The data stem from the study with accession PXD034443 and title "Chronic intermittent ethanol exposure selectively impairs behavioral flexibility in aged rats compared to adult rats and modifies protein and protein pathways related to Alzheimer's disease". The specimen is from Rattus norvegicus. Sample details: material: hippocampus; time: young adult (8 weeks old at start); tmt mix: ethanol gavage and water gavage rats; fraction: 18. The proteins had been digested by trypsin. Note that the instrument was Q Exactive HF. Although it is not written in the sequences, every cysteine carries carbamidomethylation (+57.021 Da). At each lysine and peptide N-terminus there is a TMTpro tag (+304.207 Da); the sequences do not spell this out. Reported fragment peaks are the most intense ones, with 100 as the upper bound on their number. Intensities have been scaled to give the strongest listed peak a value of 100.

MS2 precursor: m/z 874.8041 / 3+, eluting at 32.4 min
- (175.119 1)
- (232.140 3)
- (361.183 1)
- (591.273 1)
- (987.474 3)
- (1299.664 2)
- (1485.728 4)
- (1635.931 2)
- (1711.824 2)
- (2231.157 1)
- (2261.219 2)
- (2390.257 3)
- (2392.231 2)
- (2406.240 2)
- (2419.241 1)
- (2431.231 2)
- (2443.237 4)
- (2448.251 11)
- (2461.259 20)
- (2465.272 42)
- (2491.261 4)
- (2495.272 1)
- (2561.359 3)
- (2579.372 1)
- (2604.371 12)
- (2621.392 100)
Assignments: 175.12 is y1 +R, 232.14 is y2 +G, 361.18 is y3 +E, 591.27 is y5 +TE, 987.47 is y9, 1299.66 is y12 +VGR, 1485.73 is y14 +GE, 1711.82 is y16 +PE, 2231.16 is y18 +SK, 1635.93 is b10
Candidate peptides:
  SSKPEGEVGRPLGETEEGR, fairly confident, 90%
PTMs: only the fixed ones
Chemical formula: C98[13C]14H186N28[15N]4O39
Mass error: -0.1 ppm
Cleavages seen: 9 of 18
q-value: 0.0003
Source protein: Signal-induced proliferation-associated 1 like 3 (Sipa1l3, F1LYG2)
Taxon: Rattus norvegicus
Precursor neutral mass: 2621.390 Da